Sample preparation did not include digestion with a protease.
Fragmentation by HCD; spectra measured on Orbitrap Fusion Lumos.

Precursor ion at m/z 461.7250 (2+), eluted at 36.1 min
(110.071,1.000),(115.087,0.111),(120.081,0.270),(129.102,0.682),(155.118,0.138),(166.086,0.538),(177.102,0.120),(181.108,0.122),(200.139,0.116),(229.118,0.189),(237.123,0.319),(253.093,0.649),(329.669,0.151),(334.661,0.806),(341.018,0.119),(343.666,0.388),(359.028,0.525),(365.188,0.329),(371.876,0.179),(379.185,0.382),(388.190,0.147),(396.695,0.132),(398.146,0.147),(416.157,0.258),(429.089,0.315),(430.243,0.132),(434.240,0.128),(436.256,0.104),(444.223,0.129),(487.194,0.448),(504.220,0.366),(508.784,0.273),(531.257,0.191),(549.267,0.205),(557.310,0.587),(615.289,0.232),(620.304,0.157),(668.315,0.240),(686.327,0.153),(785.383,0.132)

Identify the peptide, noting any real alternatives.
HDYAKAAF, confident, 99%

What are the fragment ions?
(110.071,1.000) [Imm-H],(115.087,0.111) [?],(120.081,0.270) [Imm-F],(129.102,0.682) [?],(155.118,0.138) [?],(166.086,0.538) [y1],(177.102,0.120) [?],(181.108,0.122) [?],(200.139,0.116) [int AK],(229.118,0.189) [?],(237.123,0.319) [y2],(253.093,0.649) [b2],(329.669,0.151) [?],(334.661,0.806) [b6-H2O++],(341.018,0.119) [?],(343.666,0.388) [b6++],(359.028,0.525) [?],(365.188,0.329) [?],(371.876,0.179) [?],(379.185,0.382) [b7++],(388.190,0.147) [?],(396.695,0.132) [?],(398.146,0.147) [b3-H2O],(416.157,0.258) [b3],(429.089,0.315) [?],(430.243,0.132) [?],(434.240,0.128) [int YAKA],(436.256,0.104) [y4],(444.223,0.129) [?],(487.194,0.448) [b4],(504.220,0.366) [?],(508.784,0.273) [?],(531.257,0.191) [?],(549.267,0.205) [?],(557.310,0.587) [?],(615.289,0.232) [b5],(620.304,0.157) [?],(668.315,0.240) [b6-H2O],(686.327,0.153) [b6],(785.383,0.132) [y7]